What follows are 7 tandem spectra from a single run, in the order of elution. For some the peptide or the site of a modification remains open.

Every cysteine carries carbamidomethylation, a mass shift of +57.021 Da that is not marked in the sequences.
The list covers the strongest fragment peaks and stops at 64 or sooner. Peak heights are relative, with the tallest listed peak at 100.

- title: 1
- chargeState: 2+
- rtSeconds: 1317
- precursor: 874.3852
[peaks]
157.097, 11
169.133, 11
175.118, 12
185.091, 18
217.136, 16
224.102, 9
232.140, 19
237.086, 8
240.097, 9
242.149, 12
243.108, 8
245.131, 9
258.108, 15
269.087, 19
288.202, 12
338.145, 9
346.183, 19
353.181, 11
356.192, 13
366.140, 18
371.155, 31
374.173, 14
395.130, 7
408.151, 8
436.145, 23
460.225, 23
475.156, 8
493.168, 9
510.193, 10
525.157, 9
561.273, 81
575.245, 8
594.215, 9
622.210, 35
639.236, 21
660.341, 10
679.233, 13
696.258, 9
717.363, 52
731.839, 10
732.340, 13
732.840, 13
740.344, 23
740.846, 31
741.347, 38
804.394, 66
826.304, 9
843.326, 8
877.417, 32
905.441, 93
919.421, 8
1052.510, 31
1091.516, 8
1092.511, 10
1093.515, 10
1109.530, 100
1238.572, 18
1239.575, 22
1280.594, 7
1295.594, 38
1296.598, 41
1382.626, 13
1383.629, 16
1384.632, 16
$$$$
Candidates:
1. N(-nh3)GNPSGEGFTSGVTNNGR [very low]
2. NGN(-nh3)PSGEGFTSGVTNNGR [very low]
Positional isomers that this scan does not fully resolve.
Matched peaks (first sequence):
- 157.097: int GV
- 175.118: y1+
- 185.091: int PS
- 232.140: y2+
- 269.087: b3+
- 338.145: a4+
- 346.183: y3+
- 366.140: b4+
- 371.155: int PSGE
- 436.145: b5-NH3+
- 460.225: y4+
- 493.168: b6-NH3+
- 510.193: b6+
- 561.273: y5+
- 575.245: int PSGEGF
- 622.210: b7-NH3+
- 639.236: b7+
- 660.341: y6+
- 679.233: b8-NH3+
- 696.258: b8+
- 717.363: y7+
- 740.344: y15++
- 740.846: y15++ M+1
- 741.347: y15++ M+2
- 804.394: y8+
- 826.304: b9-NH3+
- 843.326: b9+
- 905.441: y9+
- 1052.510: y10+
- 1091.516: y11-H2O+
- 1092.511: y11-NH3+
- 1093.515: y11-NH3+ M+1
- 1109.530: y11+
- 1238.572: y12+
- 1239.575: y12+ M+1
- 1295.594: y13+
- 1296.598: y13+ M+1
- 1382.626: y14+
- 1383.629: y14+ M+1
- 1384.632: y14+ M+2

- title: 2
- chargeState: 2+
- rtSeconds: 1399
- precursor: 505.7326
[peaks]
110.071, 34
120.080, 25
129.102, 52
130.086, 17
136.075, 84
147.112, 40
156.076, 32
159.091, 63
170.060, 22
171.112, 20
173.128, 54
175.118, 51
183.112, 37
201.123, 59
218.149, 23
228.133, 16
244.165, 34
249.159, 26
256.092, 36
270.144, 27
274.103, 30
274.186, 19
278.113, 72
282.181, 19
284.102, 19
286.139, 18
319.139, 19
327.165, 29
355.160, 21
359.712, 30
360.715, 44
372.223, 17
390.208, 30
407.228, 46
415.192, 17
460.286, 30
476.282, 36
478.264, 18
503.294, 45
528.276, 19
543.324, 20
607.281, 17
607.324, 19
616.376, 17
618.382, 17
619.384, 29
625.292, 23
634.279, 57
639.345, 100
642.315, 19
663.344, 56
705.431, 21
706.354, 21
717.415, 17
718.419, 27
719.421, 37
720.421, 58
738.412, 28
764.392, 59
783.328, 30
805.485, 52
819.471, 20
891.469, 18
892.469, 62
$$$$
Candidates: not identified

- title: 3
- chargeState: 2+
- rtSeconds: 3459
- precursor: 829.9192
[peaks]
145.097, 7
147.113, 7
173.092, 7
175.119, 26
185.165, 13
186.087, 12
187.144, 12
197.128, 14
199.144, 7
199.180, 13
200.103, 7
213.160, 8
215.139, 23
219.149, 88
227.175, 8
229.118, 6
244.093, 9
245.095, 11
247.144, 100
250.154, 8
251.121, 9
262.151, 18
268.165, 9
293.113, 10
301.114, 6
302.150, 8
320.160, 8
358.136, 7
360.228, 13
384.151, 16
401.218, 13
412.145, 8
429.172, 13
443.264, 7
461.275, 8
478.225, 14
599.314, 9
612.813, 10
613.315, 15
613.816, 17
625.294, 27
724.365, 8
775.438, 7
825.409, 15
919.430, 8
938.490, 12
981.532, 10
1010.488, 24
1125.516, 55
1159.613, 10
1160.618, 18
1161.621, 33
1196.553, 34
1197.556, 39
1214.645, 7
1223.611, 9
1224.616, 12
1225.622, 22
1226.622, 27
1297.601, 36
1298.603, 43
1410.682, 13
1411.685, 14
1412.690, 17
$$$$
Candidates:
1. FVITAN(deam)GQTVFSESR at M+2 [fairly high]
Explained intensity: 64% | Cleavages seen: 11 of 14
Matched peaks:
- 145.097: int TA-CO
- 173.092: int TA
- 175.119: y1+
- 185.165: int VI-CO
- 186.087: int GQ
- 187.144: int IT-CO
- 197.128: int IT-H2O
- 213.160: int VI
- 215.139: int IT
- 219.149: a2+
- 244.093: int AN(deam)G
- 247.144: b2+
- 262.151: y2+
- 301.114: int N(deam)GQ
- 360.228: b3+
- 443.264: b4-H2O+
- 461.275: b4+
- 478.225: y4+
- 625.294: y5+
- 724.365: y6+
- 825.409: y7+
- 1010.488: y9+
- 1125.516: y10+
- 1196.553: y11+
- 1197.556: y11+ M+1
- 1297.601: y12+
- 1298.603: y12+ M+1
- 1410.682: y13+
- 1411.685: y13+ M+1
- 1412.690: y13+ M+2

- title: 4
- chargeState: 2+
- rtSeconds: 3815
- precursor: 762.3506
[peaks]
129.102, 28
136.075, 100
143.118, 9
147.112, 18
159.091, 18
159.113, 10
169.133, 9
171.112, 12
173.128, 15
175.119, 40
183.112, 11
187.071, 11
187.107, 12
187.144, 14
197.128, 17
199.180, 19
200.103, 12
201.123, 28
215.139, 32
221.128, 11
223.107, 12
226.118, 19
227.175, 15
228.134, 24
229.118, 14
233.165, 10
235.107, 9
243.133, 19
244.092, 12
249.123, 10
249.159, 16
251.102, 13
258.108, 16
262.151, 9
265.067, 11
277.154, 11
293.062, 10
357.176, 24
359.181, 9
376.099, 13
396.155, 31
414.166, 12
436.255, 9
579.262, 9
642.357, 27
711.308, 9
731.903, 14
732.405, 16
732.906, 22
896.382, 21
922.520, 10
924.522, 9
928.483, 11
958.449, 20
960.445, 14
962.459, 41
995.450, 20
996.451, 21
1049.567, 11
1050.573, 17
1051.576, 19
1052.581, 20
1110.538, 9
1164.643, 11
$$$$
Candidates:
1. YSYIVWMDTESK at M+2 [fairly high]
Explained intensity: 28% | Cleavages seen: 6 of 11
Matched peaks:
- 129.102: y1-H2O+
- 136.075: imm(Y)
- 147.112: y1+
- 159.091: imm(W)
- 223.107: a2+
- 251.102: b2+
- 396.155: b3-H2O+
- 414.166: b3+
- 579.262: y5+
- 896.382: y7+
- 995.450: y8+
- 996.451: y8+ M+1

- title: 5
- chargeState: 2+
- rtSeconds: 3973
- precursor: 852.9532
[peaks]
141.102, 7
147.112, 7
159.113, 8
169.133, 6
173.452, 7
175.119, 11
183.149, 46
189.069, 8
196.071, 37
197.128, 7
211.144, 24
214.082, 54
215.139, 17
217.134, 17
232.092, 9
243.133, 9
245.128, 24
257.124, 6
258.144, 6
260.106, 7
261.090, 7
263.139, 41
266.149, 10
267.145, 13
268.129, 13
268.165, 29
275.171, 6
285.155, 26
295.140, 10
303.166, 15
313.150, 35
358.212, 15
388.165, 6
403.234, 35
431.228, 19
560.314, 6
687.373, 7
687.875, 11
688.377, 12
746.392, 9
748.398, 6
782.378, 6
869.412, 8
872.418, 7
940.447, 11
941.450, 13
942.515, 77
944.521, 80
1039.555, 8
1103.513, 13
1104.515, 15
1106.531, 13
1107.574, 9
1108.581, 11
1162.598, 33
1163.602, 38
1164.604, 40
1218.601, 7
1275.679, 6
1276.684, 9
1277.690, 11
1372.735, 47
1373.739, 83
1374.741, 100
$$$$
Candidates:
1. GSSVPIGYPVWNTGLR at M+2 [high]
Explained intensity: 48% | Cleavages seen: 8 of 15
Matched peaks:
- 175.119: y1+
- 214.082: b3-H2O+
- 232.092: b3+
- 268.165: int PIG
- 313.150: b4-H2O+
- 431.228: int PIGY
- 560.314: y5+
- 746.392: y6+
- 942.515: y8+
- 1162.598: y10+
- 1163.602: y10+ M+1
- 1164.604: y10+ M+2
- 1275.679: y11+
- 1276.684: y11+ M+1
- 1277.690: y11+ M+2
- 1372.735: y12+
- 1373.739: y12+ M+1
- 1374.741: y12+ M+2

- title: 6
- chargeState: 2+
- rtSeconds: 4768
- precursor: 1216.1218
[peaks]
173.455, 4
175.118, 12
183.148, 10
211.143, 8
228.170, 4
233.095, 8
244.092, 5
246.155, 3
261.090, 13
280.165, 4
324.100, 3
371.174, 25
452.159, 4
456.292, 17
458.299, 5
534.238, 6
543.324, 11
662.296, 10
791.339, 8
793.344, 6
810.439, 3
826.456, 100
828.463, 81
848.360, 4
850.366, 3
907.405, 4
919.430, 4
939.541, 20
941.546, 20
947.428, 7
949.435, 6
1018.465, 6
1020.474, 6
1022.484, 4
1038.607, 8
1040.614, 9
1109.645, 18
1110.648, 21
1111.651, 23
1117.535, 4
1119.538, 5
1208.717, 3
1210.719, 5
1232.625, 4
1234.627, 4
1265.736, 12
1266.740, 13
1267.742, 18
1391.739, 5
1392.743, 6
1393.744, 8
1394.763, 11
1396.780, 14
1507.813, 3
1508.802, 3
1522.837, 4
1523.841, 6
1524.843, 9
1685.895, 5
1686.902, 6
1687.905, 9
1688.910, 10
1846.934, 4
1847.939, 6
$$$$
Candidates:
1. EMLPLCYQEGVAVIPWSPLAR at M+2 [high]
Explained intensity: 60% | Cleavages seen: 14 of 20
Matched peaks:
- 175.118: y1+
- 233.095: a2+
- 246.155: y2+
- 261.090: b2+
- 371.174: int PLC
- 452.159: int CYQ
- 456.292: y4+
- 534.238: int PLCY
- 543.324: y5+
- 662.296: int PLCYQ
- 791.339: int PLCYQE
- 826.456: y7+
- 907.405: b7+
- 939.541: y8+
- 1038.607: y9+
- 1109.645: y10+
- 1110.648: y10+ M+1
- 1111.651: y10+ M+2
- 1208.717: y11+
- 1265.736: y12+
- 1266.740: y12+ M+1
- 1267.742: y12+ M+2
- 1394.763: y13+
- 1522.837: y14+
- 1523.841: y14+ M+1
- 1524.843: y14+ M+2
- 1685.895: y15+
- 1686.902: y15+ M+1
- 1687.905: y15+ M+2
- 1688.910: y15+ M+3

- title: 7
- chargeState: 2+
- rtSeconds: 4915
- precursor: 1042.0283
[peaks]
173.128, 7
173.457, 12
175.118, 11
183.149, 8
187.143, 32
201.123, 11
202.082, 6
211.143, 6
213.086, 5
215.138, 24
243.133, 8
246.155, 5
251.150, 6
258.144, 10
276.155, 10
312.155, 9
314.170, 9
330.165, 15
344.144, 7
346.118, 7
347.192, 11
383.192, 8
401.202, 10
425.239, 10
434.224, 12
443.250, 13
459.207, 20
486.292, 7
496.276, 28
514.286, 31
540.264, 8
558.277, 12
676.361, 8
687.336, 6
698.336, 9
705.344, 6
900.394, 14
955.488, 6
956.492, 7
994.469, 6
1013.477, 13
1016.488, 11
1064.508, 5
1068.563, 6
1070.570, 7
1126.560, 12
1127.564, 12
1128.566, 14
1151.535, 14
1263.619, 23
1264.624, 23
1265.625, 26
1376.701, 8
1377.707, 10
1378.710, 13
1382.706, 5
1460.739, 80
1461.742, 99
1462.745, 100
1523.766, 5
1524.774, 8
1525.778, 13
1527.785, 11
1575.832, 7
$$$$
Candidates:
1. TIEDVFIHLLSDTYSAEK at M+2 [fairly high]
Explained intensity: 41% | Cleavages seen: 12 of 17
Matched peaks:
- 187.143: a2+
- 215.138: b2+
- 258.144: y2-H2O+
- 276.155: y2+
- 330.165: y3-NH3+
- 344.144: int EDV
- 347.192: y3+
- 434.224: y4+
- 459.207: b4+
- 540.264: b5-H2O+
- 558.277: b5+
- 687.336: b6-H2O+
- 698.336: y6+
- 705.344: b6+
- 900.394: y8+
- 955.488: b8+
- 956.492: b8+ M+1
- 1013.477: y9+
- 1068.563: b9+
- 1126.560: y10+
- 1127.564: y10+ M+1
- 1128.566: y10+ M+2
- 1263.619: y11+
- 1264.624: y11+ M+1
- 1265.625: y11+ M+2
- 1376.701: y12+
- 1377.707: y12+ M+1
- 1378.710: y12+ M+2
- 1523.766: y13+
- 1524.774: y13+ M+1
- 1525.778: y13+ M+2

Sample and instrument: organism=Escherichia coli. E. coli grown in M9 with 12C/13C glucose mixes; TCA-acetone protein extraction, FASP trypsin digestion; UltiMate 3000 nanoLC with Orbitrap Fusion Tribrid, data-dependent acquisition. Sample conditions: material: cells; medium: M9 minimal medium with glucose; extract: TCA-acetone protein extract, FASP tryptic digest; treatment: 13C-glucose labelling; dose: 5% 13C atom abundance. Digestion of the proteins employed trypsin. MS2 spectra: HCD, acquired on Orbitrap Fusion.